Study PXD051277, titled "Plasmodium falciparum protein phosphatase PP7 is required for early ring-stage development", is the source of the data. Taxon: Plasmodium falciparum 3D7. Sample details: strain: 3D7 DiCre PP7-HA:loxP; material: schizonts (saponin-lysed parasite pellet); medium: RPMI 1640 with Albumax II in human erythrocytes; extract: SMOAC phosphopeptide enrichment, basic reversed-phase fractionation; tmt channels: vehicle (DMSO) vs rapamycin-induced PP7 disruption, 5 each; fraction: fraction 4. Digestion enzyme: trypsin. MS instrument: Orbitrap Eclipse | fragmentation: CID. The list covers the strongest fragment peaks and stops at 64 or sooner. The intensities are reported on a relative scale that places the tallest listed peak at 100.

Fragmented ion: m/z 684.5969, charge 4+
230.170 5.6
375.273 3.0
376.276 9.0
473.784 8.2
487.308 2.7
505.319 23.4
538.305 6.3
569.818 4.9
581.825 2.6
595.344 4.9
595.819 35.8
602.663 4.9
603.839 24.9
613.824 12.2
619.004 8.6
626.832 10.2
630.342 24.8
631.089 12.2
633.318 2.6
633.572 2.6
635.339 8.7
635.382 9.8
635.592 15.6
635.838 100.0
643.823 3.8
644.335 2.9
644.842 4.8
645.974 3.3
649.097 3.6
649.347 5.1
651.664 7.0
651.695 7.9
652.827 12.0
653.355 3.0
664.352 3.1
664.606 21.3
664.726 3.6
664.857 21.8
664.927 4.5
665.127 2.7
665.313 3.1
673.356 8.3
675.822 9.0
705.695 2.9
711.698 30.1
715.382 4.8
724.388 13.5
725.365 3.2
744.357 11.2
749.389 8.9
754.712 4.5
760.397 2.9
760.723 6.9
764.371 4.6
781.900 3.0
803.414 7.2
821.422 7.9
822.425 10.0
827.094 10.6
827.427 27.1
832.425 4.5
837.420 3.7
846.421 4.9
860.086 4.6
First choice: [TMT6plex]-EK[TMT6plex]TEEDEEK[TMT6plex]T[Phospho]EDEK[TMT6plex] (99%)
Intensity explained: 24%
Backbone bonds with an ion: 8 of 13
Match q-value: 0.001
Protein: Translation-enhancing factor (PF3D7_0202400, O96127)
Protein positions: 468-481
Taxon: Plasmodium falciparum
Order not fixed by the main ion series: E1-E4, E11-D12
Ion assignments:
* 376.276 = y1
* 505.319 = y2
* 749.389 = y4
* 644.335 = y6(2+)
* 473.784 = b4(2+)
* 538.305 = b5(2+)
* 595.819 = b6(2+)
* 602.663 = b9(3+)
* 744.357 = b12(3+)
* 487.308 = y2-18
* 832.425 = y5-98
* 595.344 = y6-98(2+)
* 724.388 = y8-98(2+)
* 764.371 = y8-18(2+)
* 781.900 = y9-98(2+)
* 846.421 = y10-98(2+)
* 230.170 = cleaved tag